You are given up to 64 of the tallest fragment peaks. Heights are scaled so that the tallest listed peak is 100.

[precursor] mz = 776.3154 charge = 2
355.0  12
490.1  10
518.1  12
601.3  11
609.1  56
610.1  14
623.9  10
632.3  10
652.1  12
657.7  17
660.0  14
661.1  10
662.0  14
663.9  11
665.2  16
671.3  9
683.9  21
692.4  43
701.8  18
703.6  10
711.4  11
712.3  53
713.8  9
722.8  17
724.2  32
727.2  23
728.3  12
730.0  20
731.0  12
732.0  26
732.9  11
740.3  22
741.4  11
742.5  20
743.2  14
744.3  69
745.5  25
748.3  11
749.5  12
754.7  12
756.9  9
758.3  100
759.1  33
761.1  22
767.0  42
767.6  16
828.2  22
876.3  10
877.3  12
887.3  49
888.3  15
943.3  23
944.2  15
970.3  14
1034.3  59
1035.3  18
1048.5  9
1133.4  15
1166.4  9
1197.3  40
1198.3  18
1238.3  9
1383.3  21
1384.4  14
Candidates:
- PAWYM[+15.9949]YDSC[+57.0215]QSK (prob. 99%)
Modified residues: oxidation on M5 and carbamidomethylation on C9
Formula: C68H94N16O22S2
Monoisotopic mass: 1550.6170 Da
Precursor mass error: -0.5 ppm
Intensity explained: 39%
Protein's organism: Escherichia coli
Marked peaks: 609.1 = y5, 724.2 = y6, 887.3 = y7, 1034.3 = y8, 1197.3 = y9, 1383.3 = y10, 692.4 = y10++, 355.0 = b3, 518.1 = b4, 665.2 = b5, 828.2 = b6, 943.3 = b7, 490.1 = a4, 767.0 = p-H2O++, 610.1 = y5 13C, 888.3 = y7 13C, 944.2 = b7 13C, 1035.3 = y8 13C, 1198.3 = y9 13C, 1384.4 = y10 13C

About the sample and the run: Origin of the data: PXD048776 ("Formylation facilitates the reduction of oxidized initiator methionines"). The sample analysed here came from Escherichia coli. Recorded for this sample: method: C18 nanoLC, Orbitrap Fusion Lumos, positive mode, DDA CID. Proteolysis was carried out with trypsin. Fragmentation method: CID. The fragment scans are low resolution (about ±0.5 m/z).